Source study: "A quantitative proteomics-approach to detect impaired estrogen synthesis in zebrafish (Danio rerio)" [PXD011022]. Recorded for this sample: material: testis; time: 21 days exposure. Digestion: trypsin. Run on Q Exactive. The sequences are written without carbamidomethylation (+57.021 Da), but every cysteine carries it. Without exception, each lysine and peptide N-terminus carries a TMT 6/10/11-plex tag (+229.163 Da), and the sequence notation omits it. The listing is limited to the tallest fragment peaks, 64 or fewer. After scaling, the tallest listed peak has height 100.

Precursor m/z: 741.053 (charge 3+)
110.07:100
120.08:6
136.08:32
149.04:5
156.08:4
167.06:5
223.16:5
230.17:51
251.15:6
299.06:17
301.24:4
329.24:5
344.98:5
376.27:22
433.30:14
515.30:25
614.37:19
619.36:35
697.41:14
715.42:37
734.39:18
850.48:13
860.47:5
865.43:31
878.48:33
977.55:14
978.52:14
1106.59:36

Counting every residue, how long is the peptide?
Residues: 16.

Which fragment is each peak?
* 376.27 = y1 +K
* 433.30 = y2 +G
* 619.36 = y4 +GE
* 734.39 = y5 +D
* 865.43 = y6 +M
* 329.24 = b1 +V
* 515.30 = b3 +GE
* 614.37 = b4 +V
* 715.42 = b5 +T
* 878.48 = b6 +Y
* 977.55 = b7 +V
* 1106.59 = b8 +E
* 697.41 = b5-H2O
* 860.47 = b6-H2O
* 301.24 = a1
* 850.48 = a6
* 223.16 = int. HL-CO
* 251.15 = int. HL
* 110.07 = Imm-H
* 136.08 = Imm-Y
* 230.17 = cleaved tag

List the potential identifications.
VGEVTYVEHLMDGEGK
Posterior probability: 99%

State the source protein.
Heterogeneous nuclear ribonucleoprotein M (hnrnpm, F1R2E0), residues 72 to 87.